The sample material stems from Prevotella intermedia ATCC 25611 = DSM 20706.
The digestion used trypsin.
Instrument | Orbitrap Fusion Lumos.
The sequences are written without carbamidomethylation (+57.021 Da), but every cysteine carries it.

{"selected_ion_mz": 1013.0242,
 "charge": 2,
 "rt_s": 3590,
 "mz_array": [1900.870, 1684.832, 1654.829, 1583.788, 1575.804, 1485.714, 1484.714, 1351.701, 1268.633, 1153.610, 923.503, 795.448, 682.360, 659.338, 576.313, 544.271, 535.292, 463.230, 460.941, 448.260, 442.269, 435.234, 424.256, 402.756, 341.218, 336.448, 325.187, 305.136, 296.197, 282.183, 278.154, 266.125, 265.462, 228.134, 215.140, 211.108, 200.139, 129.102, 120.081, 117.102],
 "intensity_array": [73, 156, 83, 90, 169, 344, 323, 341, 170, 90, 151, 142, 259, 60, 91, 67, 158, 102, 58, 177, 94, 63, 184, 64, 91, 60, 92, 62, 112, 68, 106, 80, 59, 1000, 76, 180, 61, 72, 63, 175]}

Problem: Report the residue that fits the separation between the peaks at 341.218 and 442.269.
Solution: Difference 101.051, in line with threonine (T) (residue mass 101.048).

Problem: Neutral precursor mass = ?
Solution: The m/z less the proton mass (1.00728), all multiplied by 2, is 2024.034 Da.

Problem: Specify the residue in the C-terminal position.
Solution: K = lysine.

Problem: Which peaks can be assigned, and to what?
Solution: 278.15: y2 +MK; 448.26: y4 +GI; 535.29: y5 +S; 682.36: y6 +F; 795.45: y7 +L; 923.50: y8 +Q; 1153.61: y10 +MV; 1268.63: y11 +D; 1484.71: y13 +SE; 1583.79: y14 +V; 1684.83: y15 +T; 228.13: b2 +VQ; 341.22: b3 +I; 442.27: b4 +T; 129.10: y1-H2O; 211.11: b2-NH3; 424.26: b4-H2O; 200.14: a2; 215.14: IT internal; 120.08: imm. F; 1485.71: y13 iso1

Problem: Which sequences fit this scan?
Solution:
1. VQITVSEDMVQLFSGIMK (prob. 99%)

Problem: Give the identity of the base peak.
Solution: That peak, m/z 228.134, is b2: the first 2 residues (VQ), charge 1+.

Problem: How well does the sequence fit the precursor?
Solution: That is an error of +0.8 ppm, since the calculated m/z is 1013.0234.